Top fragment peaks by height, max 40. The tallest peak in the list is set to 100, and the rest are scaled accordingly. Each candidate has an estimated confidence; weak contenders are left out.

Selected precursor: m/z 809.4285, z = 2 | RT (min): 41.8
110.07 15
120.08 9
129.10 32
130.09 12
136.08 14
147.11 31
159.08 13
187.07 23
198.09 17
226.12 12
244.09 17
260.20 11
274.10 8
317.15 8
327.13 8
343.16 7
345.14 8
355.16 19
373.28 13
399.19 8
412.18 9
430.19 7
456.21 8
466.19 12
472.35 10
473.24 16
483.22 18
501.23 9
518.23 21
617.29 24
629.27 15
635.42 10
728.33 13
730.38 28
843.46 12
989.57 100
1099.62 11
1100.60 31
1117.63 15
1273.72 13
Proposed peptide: ASGEGVQPQEYVLIK (prob. 99%)
Modified residues: none
Mass error: +0.9 ppm
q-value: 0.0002
Observed mass: 1616.842 Da
Residues the ladder does not order: A1-S2, G3-E4, G5-V6, P8-E10
Fragment annotation: 147.11 -> y1 | 260.20 -> y2 | 373.28 -> y3 | 472.35 -> y4 | 635.42 -> y5 | 989.57 -> y8 | 1117.63 -> y9 | 1273.72 -> y11 | 159.08 -> b2 | 345.14 -> b4 | 501.23 -> b6 | 129.10 -> y1-H2O | 130.09 -> y1-NH3 | 1099.62 -> y9-H2O | 1100.60 -> y9-NH3 | 198.09 -> b3-H2O | 327.13 -> b4-H2O | 483.22 -> b6-H2O | 317.15 -> a4 | 473.24 -> a6 | 187.07 -> internal GE | 226.12 -> internal QP | 244.09 -> internal GEG | 274.10 -> internal SGE | 343.16 -> internal GEGV | 355.16 -> internal PQE | 518.23 -> internal PQEY | 617.29 -> internal PQEYV | 730.38 -> internal PQEYVL | 136.08 -> immonium Y

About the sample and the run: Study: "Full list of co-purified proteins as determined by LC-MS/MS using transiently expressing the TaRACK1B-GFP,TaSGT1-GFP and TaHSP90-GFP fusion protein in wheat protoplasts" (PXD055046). Taxonomy: Triticum aestivum. Recorded for this sample: material: protoplasts; genotype: transient expression of TaSGT1-GFP; treatment: bait TaSGT1-GFP; time: 16 h after transfection; extract: immunoprecipitation eluate. The enzyme used for digestion was trypsin. Fragmentation by HCD.